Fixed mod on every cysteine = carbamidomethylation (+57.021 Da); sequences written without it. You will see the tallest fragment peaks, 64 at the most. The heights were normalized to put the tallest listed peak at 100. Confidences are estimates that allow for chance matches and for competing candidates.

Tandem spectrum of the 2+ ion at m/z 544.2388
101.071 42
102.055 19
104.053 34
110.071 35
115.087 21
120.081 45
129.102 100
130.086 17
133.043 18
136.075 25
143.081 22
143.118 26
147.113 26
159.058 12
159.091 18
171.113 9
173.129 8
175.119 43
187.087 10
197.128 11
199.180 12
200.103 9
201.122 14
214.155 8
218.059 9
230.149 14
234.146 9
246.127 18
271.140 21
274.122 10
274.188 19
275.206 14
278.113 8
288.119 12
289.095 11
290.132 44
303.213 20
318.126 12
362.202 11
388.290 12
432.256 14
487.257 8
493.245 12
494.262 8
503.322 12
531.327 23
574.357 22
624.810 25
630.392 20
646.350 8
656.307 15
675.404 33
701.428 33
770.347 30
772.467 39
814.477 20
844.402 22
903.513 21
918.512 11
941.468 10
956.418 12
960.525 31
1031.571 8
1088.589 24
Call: MWNYMQSK (0.99)
Mods: none; Molecular formula: C48H70N12O13S2; Mass error: +0.3 ppm; Intensity explained: 32%; Cleavages seen: 7 of 7; Measured neutral mass: 1086.463 Da; Stretches of unproven order: none
Ion assignments: [(147.113, "y1"), (234.146, "y2"), (362.202, "y3"), (493.245, "y4"), (656.307, "y5"), (770.347, "y6"), (956.418, "y7"), (318.126, "b2"), (129.102, "y1-H2O"), (130.086, "y1-NH3"), (290.132, "a2"), (101.071, "immonium Q"), (104.053, "immonium M"), (136.075, "immonium Y"), (159.091, "immonium W")]

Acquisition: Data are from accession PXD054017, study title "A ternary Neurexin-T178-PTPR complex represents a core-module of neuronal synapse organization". Species in the dataset: Mus musculus and Rattus norvegicus. Experimental condition: material: brain membrane fraction; treatment: none (input membranes); method: Q Exactive HF-X, HCD top25. Digestion of the proteins employed trypsin. The fragments were produced by HCD.